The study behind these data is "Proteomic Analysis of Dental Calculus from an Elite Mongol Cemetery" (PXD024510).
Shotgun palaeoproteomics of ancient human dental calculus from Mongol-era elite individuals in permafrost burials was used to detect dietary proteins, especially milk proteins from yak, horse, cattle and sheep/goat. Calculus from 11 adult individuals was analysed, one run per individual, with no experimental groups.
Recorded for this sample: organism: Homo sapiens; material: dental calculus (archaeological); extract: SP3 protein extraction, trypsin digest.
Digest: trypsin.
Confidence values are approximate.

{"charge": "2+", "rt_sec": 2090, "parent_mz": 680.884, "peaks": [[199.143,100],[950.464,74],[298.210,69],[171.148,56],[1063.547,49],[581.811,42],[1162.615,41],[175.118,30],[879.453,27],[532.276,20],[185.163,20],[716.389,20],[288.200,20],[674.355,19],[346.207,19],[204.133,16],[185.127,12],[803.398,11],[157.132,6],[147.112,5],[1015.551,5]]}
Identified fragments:
ion	m/z
y1	147.112
a2	171.148
b2	199.143
y2	204.133
b3	298.210
y4	346.207
y10^2+	532.276
y11^2+	581.811
y7	674.355
y8	803.398
y9	950.464
b9	1015.551
y10	1063.547
y11	1162.615
Sequence: VVVIFEGRDAAGK (confident, 99%)
Share of listed intensity explained: 80%; Bond coverage: 8 of 12; Stretches of unproven order: G7-D9